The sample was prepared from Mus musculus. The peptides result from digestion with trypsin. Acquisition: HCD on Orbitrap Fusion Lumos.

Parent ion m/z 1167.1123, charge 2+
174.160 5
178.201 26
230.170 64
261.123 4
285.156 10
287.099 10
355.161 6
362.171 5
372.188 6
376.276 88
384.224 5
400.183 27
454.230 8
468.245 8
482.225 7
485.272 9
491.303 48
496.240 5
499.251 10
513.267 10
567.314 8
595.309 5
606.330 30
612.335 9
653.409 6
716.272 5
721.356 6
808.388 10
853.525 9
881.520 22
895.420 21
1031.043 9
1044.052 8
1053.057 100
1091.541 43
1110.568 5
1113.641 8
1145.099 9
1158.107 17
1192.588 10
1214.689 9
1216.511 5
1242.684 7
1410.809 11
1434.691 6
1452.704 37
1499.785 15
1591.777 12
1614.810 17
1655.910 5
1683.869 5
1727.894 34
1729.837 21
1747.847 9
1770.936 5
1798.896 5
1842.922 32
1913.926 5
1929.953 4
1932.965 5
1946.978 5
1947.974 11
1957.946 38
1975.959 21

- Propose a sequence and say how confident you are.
  IDGNLVIRPYTPVSSDDDK[+229.1629], 99%

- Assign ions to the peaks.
  230.17 cleaved tag | 261.12 int(PY) | 285.16 int(GNL) | 287.10 int(DGN) | 362.17 int(PYT) | 372.19 a4 | 376.28 y1 | 384.22 int(GNLV) | 400.18 b4 | 485.27 a5 | 491.30 y2 | 496.24 b5-NH3 | 513.27 b5 | 595.31 b6-NH3 | 606.33 y3 | 612.34 b6 | 721.36 y4 | 808.39 y5 | 853.53 a8 | 881.52 b8 | 895.42 y6 | 1044.05 y17-H2O²⁺ | 1053.06 y17²⁺ | 1091.54 y8 | 1110.57 y18²⁺ | 1158.11 prec-H2O²⁺ | 1192.59 y9 | 1214.69 a11 | 1242.68 b11 | 1434.69 y11-H2O | 1452.70 y11 | 1591.78 y12-NH3 | 1727.89 b16 | 1842.92 b17 | 1929.95 a18 | 1957.95 b18

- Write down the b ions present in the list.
  b4, b5, b6, b8, b11, b16, b17 and b18.

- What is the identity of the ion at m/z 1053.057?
  Peak at m/z 1053.057, assigned y17²⁺: the last 17 residues (GNLVIRPYTPVSSDDDK), charge 2+.

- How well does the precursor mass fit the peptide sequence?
  Theoretical m/z 1167.1129; mass error -0.6 ppm.

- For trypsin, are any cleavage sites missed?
  No.